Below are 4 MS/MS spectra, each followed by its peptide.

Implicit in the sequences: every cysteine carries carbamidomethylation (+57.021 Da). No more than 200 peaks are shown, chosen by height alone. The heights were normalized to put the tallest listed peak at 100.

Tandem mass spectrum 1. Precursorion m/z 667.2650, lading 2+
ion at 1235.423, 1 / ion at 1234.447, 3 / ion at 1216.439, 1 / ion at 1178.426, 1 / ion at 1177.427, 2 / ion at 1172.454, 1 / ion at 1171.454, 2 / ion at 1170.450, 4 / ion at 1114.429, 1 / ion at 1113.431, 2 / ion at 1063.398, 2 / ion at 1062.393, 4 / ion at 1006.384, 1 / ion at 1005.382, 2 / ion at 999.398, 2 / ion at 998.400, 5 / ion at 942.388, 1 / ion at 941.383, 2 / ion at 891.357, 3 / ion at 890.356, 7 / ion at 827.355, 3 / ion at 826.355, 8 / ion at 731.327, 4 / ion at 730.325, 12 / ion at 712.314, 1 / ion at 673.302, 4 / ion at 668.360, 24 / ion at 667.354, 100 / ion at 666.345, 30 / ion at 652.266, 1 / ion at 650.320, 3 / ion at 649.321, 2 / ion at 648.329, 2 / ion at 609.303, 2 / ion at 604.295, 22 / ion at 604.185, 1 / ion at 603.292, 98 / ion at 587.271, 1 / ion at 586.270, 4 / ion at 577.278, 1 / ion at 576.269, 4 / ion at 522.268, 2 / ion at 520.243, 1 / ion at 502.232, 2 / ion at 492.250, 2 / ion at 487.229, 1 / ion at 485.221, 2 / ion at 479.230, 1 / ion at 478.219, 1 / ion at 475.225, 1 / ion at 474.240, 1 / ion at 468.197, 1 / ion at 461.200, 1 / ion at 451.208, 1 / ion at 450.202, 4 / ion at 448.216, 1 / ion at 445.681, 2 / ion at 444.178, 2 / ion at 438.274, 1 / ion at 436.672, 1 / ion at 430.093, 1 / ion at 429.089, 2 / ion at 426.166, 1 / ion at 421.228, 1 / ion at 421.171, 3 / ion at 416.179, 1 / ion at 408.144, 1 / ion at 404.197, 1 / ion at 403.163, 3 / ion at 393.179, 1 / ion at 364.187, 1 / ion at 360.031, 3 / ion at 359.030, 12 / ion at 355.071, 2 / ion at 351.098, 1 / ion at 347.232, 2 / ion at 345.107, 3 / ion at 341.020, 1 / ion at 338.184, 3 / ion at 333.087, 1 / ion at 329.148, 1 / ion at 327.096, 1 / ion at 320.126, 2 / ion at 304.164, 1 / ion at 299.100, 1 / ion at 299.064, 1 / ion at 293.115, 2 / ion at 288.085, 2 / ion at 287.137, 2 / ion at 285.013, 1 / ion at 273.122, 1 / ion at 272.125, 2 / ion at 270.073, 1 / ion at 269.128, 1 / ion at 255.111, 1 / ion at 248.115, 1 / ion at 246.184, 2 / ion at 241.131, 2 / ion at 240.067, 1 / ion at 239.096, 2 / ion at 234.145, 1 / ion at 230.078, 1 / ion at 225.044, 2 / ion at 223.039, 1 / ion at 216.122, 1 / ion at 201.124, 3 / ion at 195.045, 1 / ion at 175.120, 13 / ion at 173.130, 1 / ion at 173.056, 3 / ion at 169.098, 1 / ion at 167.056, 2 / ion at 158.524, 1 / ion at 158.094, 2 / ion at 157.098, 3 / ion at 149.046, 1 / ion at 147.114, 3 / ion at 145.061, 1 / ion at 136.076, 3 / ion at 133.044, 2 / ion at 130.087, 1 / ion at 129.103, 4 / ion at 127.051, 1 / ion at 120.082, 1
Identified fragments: 129.103 a2, 133.044 imm. C(cam), 136.076 imm. Y, 157.098 b2, 158.094 y1-NH3, 175.120 y1, 230.078 internal GDG, 272.125 b3, 288.085 internal DGD, 329.148 b4, 333.087 internal GDC, 338.184 y2, 345.107 internal GDGD, 416.179 a5, 426.166 b5-H2O, 436.672 y7-H2O++, 444.178 b5, 445.681 y7++, 468.197 y3-NH3, 485.221 y3, 522.268 y4-CH4SO, 586.270 y4, 587.271 y4 isotope, 609.303 y5-CH4SO, 673.302 y5, 712.314 y6-H2O, 730.325 y6, 731.327 y6 isotope, 826.355 y7-CH4SO, 827.355 y7-CH4SO isotope, 890.356 y7, 891.357 y7 isotope, 941.383 y8-CH4SO, 942.388 y8-CH4SO isotope, 998.400 y9-CH4SO, 999.398 y9-CH4SO isotope, 1005.382 y8, 1006.384 y8 isotope, 1113.431 y10-CH4SO, 1114.429 y10-CH4SO isotope, 1170.450 y11-CH4SO, 1171.454 y11-CH4SO isotope, 1172.454 y11-CH4SO 2nd isotope, 1177.427 y10, 1178.426 y10 isotope, 1216.439 y11-H2O, 1234.447 y11
Call: VGDGDCGSTM[Oxidation]YR
Reliability: 99%
Molecular formula: C51H80N16O22S2 | Monoisotopic mass: 1332.5075 Da | Backbone bonds with an ion: 11 of 11

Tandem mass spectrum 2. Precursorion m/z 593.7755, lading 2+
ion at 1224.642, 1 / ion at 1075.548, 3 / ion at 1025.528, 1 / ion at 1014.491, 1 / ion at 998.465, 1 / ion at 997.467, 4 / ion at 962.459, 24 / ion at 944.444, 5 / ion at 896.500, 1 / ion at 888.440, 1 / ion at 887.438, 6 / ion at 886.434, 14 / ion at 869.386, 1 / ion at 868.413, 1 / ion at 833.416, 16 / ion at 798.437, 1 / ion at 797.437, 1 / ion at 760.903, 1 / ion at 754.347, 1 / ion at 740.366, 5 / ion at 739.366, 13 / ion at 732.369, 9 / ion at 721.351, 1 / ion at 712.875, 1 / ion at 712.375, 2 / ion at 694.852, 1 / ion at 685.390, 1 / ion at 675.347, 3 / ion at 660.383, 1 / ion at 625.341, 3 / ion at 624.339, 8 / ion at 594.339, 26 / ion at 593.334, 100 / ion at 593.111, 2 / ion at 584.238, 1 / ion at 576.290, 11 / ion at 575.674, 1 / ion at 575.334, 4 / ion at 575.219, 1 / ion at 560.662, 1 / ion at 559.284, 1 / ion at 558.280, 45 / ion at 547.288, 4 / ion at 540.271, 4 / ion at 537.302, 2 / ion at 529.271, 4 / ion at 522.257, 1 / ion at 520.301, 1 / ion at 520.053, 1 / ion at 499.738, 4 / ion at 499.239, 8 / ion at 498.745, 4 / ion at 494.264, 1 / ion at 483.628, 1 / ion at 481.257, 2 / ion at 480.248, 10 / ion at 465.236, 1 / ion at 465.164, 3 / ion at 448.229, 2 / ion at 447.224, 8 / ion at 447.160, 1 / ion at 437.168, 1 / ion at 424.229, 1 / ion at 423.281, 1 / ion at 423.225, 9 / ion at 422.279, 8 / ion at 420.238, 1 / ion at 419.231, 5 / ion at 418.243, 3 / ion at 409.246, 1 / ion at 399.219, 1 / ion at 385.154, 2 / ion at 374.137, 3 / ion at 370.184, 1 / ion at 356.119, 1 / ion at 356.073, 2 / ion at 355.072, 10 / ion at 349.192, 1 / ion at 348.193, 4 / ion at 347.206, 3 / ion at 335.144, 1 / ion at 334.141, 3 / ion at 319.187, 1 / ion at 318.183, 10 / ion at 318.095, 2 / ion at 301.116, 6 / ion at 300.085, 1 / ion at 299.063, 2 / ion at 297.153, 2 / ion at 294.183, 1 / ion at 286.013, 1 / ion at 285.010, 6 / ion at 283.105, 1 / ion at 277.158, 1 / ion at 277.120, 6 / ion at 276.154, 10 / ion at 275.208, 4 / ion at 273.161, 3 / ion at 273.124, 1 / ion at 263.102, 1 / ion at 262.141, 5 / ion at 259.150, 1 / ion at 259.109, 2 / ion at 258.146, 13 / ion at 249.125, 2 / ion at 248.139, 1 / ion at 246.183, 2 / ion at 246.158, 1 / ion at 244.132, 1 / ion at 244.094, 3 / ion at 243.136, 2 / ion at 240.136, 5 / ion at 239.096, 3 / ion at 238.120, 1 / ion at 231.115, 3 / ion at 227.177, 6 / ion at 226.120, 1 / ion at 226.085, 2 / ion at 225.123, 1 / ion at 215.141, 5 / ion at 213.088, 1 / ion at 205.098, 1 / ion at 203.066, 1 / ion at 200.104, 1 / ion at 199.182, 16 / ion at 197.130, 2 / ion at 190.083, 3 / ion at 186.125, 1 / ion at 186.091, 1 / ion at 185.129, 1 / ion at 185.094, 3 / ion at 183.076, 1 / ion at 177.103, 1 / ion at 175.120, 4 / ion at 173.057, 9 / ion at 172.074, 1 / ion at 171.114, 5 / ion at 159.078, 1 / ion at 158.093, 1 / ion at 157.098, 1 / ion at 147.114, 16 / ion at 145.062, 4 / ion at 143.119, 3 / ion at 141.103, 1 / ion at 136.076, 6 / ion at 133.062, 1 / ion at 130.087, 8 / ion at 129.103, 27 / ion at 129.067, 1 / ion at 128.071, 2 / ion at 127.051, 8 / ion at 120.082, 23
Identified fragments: 120.082 imm. F, 129.103 y1-H2O, 130.087 y1-NH3, 145.062 a2, 147.114 y1, 173.057 b2, 273.124 a3, 275.208 y2, 283.105 b3-H2O, 300.085 internal DSD-H2O, 301.116 b3, 318.095 internal DSD, 370.184 y6++, 422.279 y3, 423.281 y3 isotope, 465.164 internal FDSD, 498.745 y8-H2O++, 499.239 y8-NH3++, 499.738 y8-NH3++ isotope, 537.302 y4, 624.339 y5, 625.341 y5 isotope, 721.351 y6-H2O, 739.366 y6, 740.366 y6 isotope, 886.434 y7, 887.438 y7 isotope, 888.440 y7 2nd isotope, 997.467 y8-NH3, 998.465 y8-NH3 isotope, 1014.491 y8
Call: GDQFDSDFKK
Reliability: 99%
Molecular formula: C52H75N13O19 | Monoisotopic mass: 1185.5302 Da | Backbone bonds with an ion: 8 of 9

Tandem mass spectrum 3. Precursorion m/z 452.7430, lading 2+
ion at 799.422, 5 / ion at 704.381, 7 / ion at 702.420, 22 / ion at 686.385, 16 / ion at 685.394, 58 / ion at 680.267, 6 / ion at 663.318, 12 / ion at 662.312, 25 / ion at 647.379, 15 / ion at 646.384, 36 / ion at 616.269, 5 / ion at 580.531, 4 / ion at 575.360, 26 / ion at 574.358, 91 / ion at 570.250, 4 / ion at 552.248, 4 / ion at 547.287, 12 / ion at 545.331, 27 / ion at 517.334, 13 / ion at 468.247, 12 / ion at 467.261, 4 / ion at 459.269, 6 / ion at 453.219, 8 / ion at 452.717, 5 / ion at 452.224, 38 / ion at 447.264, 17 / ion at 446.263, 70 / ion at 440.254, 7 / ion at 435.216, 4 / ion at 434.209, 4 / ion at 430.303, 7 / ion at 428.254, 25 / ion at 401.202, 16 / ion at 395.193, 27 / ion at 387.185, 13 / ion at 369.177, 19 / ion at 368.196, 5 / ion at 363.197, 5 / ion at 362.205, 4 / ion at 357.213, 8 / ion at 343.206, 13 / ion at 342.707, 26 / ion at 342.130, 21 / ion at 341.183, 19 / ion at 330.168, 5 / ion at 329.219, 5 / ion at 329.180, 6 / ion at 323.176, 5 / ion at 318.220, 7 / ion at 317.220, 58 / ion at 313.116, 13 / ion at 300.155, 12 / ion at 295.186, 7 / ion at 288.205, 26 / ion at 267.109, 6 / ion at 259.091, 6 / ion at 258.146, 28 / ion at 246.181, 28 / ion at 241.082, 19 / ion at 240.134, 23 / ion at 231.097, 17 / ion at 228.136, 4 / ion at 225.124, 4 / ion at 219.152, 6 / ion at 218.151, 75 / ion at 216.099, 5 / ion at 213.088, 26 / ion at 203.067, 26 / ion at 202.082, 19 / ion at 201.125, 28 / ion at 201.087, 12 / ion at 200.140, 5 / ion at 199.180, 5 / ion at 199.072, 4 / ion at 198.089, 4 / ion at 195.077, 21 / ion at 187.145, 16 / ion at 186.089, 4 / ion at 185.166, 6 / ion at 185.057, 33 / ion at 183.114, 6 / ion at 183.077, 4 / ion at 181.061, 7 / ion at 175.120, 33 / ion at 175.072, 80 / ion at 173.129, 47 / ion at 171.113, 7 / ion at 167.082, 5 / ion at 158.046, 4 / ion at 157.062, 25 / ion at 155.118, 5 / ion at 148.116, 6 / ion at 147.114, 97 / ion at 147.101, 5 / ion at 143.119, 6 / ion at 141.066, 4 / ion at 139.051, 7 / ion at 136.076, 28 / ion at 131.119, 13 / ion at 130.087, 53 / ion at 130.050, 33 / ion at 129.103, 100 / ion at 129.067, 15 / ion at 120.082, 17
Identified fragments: 129.103 y1-H2O, 130.087 y1-NH3, 147.114 y1, 148.116 y1 isotope, 175.072 a2, 185.057 b2-H2O, 200.140 y2-H2O, 201.125 y2-NH3, 203.067 b2, 218.151 y2, 219.152 y2 isotope, 240.134 internal GSL-H2O, 258.146 internal GSL, 313.116 b3-H2O, 317.220 y3, 318.220 y3 isotope, 342.707 y7-H2O++, 343.206 y7-H2O++ isotope, 357.213 internal GSLV, 430.303 y4, 517.334 y5, 570.250 b6-H2O, 574.358 y6, 575.360 y6 isotope, 685.394 y7-NH3, 702.420 y7
Call: DSQGSLVAK
Reliability: 99%
Molecular formula: C37H65N11O15 | Monoisotopic mass: 903.4662 Da | Backbone bonds with an ion: 7 of 8

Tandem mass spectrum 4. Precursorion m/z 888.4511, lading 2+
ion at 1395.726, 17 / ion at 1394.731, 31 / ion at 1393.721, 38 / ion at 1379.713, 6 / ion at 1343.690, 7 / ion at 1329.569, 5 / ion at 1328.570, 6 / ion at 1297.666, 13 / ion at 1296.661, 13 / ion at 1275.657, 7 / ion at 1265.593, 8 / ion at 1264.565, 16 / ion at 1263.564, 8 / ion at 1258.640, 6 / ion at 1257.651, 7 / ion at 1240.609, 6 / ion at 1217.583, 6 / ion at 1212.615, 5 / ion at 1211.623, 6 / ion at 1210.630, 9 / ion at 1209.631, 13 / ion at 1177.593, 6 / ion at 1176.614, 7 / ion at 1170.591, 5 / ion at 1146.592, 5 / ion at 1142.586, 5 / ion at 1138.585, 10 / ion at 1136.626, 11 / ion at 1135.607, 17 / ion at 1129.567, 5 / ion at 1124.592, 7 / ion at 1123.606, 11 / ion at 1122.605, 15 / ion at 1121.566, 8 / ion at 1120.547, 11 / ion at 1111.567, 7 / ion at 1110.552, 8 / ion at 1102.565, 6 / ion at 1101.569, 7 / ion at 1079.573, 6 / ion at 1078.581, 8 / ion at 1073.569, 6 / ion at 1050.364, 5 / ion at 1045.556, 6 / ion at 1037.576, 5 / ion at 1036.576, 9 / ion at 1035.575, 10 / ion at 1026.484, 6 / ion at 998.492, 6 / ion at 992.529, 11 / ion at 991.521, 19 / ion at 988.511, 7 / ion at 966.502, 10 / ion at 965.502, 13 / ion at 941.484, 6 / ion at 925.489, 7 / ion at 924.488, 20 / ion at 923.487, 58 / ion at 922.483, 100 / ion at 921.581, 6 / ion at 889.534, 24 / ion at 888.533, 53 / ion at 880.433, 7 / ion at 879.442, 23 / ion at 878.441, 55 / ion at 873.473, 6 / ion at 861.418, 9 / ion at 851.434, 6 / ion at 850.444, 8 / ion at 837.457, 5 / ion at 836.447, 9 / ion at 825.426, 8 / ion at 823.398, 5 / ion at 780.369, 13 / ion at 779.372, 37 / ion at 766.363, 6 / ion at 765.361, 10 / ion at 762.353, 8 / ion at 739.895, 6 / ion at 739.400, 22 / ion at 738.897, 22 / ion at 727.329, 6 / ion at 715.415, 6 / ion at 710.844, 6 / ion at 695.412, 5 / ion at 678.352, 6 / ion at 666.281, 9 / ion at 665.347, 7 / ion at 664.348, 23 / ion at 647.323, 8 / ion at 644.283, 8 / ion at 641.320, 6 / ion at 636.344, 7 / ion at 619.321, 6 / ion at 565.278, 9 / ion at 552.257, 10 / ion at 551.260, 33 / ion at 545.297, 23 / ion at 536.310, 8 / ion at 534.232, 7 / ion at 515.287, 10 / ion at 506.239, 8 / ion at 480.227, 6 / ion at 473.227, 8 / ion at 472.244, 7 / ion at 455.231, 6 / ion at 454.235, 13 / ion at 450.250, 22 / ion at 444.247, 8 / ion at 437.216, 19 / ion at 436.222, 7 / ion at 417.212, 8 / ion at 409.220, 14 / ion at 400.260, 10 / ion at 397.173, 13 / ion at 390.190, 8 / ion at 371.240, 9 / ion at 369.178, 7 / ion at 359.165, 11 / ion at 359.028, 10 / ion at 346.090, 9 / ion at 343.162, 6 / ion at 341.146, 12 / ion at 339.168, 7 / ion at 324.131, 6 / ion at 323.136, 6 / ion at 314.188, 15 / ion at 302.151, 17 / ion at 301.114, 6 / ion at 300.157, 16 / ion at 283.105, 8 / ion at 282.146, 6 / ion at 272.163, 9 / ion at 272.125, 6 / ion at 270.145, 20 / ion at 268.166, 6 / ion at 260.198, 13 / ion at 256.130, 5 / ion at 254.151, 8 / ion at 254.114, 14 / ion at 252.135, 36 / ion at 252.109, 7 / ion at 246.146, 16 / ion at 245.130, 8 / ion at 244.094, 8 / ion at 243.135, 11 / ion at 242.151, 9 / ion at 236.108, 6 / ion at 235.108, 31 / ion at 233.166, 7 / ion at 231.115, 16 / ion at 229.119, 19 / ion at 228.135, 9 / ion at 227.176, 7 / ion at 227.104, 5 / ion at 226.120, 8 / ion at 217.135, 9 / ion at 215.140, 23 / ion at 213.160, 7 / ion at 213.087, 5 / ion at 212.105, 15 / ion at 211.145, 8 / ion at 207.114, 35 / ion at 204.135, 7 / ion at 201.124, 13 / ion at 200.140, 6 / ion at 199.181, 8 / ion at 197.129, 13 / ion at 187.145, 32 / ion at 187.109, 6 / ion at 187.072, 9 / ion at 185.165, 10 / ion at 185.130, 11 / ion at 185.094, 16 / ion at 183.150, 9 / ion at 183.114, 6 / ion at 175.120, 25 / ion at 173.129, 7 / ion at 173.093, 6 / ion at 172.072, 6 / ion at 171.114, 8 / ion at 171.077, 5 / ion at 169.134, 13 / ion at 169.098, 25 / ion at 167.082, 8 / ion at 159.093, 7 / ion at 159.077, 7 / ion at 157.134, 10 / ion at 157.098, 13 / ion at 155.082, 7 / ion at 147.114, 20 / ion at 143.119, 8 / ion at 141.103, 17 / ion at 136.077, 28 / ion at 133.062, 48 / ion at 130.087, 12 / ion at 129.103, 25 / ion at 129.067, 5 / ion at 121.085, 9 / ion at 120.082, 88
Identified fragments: 120.082 imm. F, 121.085 imm. F isotope, 129.103 y1-H2O, 130.087 y1-NH3, 147.114 y1, 185.094 a2, 213.087 b2, 260.198 y2, 272.125 a3, 369.178 a4, 397.173 b4, 536.310 y4, 738.897 y14++, 739.400 y14++ isotope, 739.895 y14++ 2nd isotope, 836.447 y8, 837.457 y8 isotope, 965.502 y9, 966.502 y9 isotope, 1078.581 y10, 1135.607 y11, 1240.609 b13, 1379.713 y13
Call: [Gln->pyro-Glu]-QTSPPFGLEAGTAFELK
Reliability: 90%
Molecular formula: C82H122N18O26 | Monoisotopic mass: 1774.8778 Da | Backbone bonds with an ion: 10 of 16 | From protein: PYK10-binding protein 2 (PBP2, O04313) | Protein positions: 251-267
Looks chimeric with: AYFPSSSLPFIDFAGR (2+), giving 175.120 y1, 235.108 b2, 450.250 y4, 565.278 y5, 825.426 y7, 922.483 y8, 1122.605 y10, 1209.631 y11, 1296.661 y12, 1393.721 y13

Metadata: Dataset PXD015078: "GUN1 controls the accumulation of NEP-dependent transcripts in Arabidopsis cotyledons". Organism(s): Arabidopsis thaliana. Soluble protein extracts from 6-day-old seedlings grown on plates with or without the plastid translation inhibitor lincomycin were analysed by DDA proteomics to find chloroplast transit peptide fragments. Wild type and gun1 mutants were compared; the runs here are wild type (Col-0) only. Enzymatic digestion was performed using trypsin. Acquisition was done on Q Exactive.